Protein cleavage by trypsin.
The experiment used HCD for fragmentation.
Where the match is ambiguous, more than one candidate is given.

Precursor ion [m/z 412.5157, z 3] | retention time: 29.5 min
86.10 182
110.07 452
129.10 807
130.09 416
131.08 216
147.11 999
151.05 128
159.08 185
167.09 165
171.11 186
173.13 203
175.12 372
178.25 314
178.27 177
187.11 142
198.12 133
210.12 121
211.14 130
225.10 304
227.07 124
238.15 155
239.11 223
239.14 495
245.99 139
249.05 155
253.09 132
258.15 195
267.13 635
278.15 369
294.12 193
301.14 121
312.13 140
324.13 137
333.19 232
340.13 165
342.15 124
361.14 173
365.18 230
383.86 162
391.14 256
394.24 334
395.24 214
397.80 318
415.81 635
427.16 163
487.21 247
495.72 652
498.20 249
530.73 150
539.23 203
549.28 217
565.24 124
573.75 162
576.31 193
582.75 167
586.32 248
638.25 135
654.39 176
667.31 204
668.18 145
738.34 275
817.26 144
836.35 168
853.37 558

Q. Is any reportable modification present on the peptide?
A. None to report.

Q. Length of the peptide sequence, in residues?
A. A total of 12 residues.

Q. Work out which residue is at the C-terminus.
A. K, lysine.

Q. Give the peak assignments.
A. y1+ at 147.11; y2+ at 278.15; y3+ at 365.18; y6+ at 667.31; y7+ at 738.34; y8+ at 853.37; y9++ at 495.72; y10++ at 539.23; y11++ at 582.75; b2+ at 159.08; b5+ at 498.20; y1-H2O+ at 129.10; y1-NH3+ at 130.09; y8-NH3+ at 836.35; y9-NH3++ at 487.21; y10-NH3++ at 530.73; y11-H2O++ at 573.75; b7-H2O+ at 638.25; a2+ at 131.08; internal-SSH at 312.13; internal-HDA at 324.13; internal-SHD at 340.13; internal-SSHD at 427.16; imm(H) at 110.07

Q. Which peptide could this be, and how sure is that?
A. ASSHDASNTSMK [secure]

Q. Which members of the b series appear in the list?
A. b2 and b5.

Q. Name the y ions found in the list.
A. y1, y2, y3, y6, y7, y8, y9, y10 and y11.

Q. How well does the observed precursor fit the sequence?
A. Theoretical m/z = 412.5155, thus error = +0.4 ppm.